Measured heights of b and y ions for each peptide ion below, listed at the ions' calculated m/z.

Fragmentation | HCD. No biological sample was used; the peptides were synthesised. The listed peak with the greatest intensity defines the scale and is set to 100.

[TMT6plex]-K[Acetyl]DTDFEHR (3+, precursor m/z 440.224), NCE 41
156.5926 14 y2^2
175.1190 87 y1
200.6415 7 b1^2
258.1550 4 b2^2
294.6481 4 y4^2
308.6788 4 b3^2
312.1779 100 y2
400.2757 53 b1
441.2205 37 y3
515.3027 64 b2
588.2889 21 y4
616.3503 8 b3
703.3158 7 y5
731.3773 30 b4
804.3635 1 y6

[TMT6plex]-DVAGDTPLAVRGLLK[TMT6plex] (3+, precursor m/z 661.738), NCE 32
345.1971 10 b1
376.2757 6 y1
444.2656 6 b2
489.3598 5 y2
515.3027 3 b3
598.4080 5 y9^2
602.4438 2 y3
648.9319 100 y10^2
659.4653 13 y4
662.8748 8 b11^2
687.3511 52 b5
734.9561 6 y12^2
770.4746 14 y13^2
788.3987 6 b6
804.4695 3 b14^2
820.0089 14 y14^2
998.5356 2 b8
1069.5728 2 b9

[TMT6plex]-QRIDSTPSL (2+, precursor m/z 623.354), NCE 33
132.1019 3 y1
219.1339 10 y2
316.1867 75 y3
358.2288 3 b1
371.7241 100 b4^2
415.2401 14 b5^2
417.2344 4 y4
465.7639 33 b6^2
504.2664 1 y5
514.2903 8 b7^2
557.8063 48 b8^2
627.4139 1 b3
742.4409 7 b4
829.4730 2 b5
888.4785 2 y8
930.5206 17 b6
1114.6053 1 b8

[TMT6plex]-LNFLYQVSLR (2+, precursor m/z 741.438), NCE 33
175.1190 100 y1
288.2030 12 y2
343.2543 97 b1
375.2350 15 y3
457.2972 47 b2
474.3035 11 y4
602.3621 13 y5
604.3656 48 b3
717.4497 92 b4
765.4254 35 y6
878.5094 26 y7
880.5130 43 b5
1008.5716 41 b6
1025.5779 20 y8
1107.6400 22 b7
1139.6207 53 y9
1194.6720 13 b8
1307.7561 7 b9

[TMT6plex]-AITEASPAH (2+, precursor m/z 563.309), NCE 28
156.0768 100 y1
227.1139 5 y2
301.2073 4 b1
324.1666 53 y3
411.1987 7 y4
414.2914 5 b2
482.2358 7 y5
515.3391 3 b3
644.3817 15 b4
712.3260 2 y7
715.4188 20 b5
802.4508 59 b6
825.4101 2 y8
899.5035 2 b7
970.5406 65 b8

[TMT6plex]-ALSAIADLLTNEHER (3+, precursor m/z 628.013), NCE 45
175.1190 22 y1
301.2073 23 b1
304.1616 7 y2
414.2914 24 b2
441.2205 17 y3
501.3234 58 b3
570.2631 6 y4
572.3605 100 b4
684.3060 10 y5
685.4446 28 b5
756.4817 7 b6
785.3536 23 y6
871.5087 44 b7
898.4377 11 y7
984.5927 2 b8
1011.5218 4 y8
1126.5487 2 y9
1197.5858 2 y10

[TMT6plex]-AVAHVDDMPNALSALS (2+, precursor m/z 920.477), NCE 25
219.1339 3 y2
377.2031 1 y4
400.2757 1 b2
471.3128 3 b3
490.2871 1 y5
534.7709 6 b8^2
583.2973 3 b9^2
608.3718 4 b4
640.3188 16 b10^2
675.8373 97 b11^2
707.4402 6 b5
732.3793 100 b12^2
772.4199 12 y8
775.8954 54 b13^2
811.4139 60 b14^2
822.4671 3 b6
867.9559 47 b15^2
903.4604 3 y9
937.4941 7 b7
1068.5345 22 b8
1279.6302 1 b10
1350.6674 1 b11

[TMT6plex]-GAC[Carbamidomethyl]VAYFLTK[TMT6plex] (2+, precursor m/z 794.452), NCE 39
287.1917 27 b1
358.2288 37 b2
376.2757 84 y1
477.3234 75 y2
518.2595 100 b3
590.4075 47 y3
617.3278 68 b4
688.3650 96 b5
737.4759 57 y4
851.4283 84 b6
900.5392 48 y5
971.5764 59 y6
998.4967 52 b7
1070.6448 10 y7
1111.5808 24 b8
1212.6284 12 b9
1230.6754 17 y8
1301.7125 5 y9

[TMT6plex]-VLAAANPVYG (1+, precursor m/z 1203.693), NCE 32
239.1026 2 y2
329.2386 26 b1
435.2238 6 y4
442.3227 34 b2
513.3598 60 b3
549.2667 1 y5
584.3969 79 b4
655.4340 75 b5
769.4769 100 b6
866.5297 10 b7
965.5981 15 b8
1128.6615 4 b9

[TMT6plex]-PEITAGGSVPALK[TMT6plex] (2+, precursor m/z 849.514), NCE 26
376.2757 40 y1
456.2656 32 b2
489.3598 13 y2
569.3496 40 b3
657.4497 100 y4
670.3973 27 b4
741.4344 35 b5
756.5181 10 y5
798.4559 12 b6
843.5501 7 y6
855.4774 7 b7
900.5716 10 y7
942.5094 16 b8
957.5930 28 y8
1028.6301 18 y9
1041.5778 50 b9
1129.6779 27 y10
1209.6677 5 b11
1242.7620 12 y11
1322.7517 7 b12

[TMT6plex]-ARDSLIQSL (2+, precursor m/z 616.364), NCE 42
132.1019 63 y1
219.1339 53 y2
301.2073 7 b1
330.1873 100 b4^2
347.1925 6 y3
386.7294 81 b5^2
443.2714 67 b6^2
457.3084 11 b2
507.3007 80 b7^2
550.8167 12 b8^2
572.3354 16 b3
659.3674 22 b4
772.4515 58 b5
885.5355 31 b6
931.5208 2 y8
1013.5941 8 b7

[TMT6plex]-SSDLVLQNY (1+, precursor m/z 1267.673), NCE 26
317.2022 3 b1
404.2343 3 b2
424.1827 1 y3
519.2612 37 b3
537.2667 1 y4
632.3453 39 b4
731.4137 100 b5
844.4977 74 b6
972.5563 63 b7
1086.5992 35 b8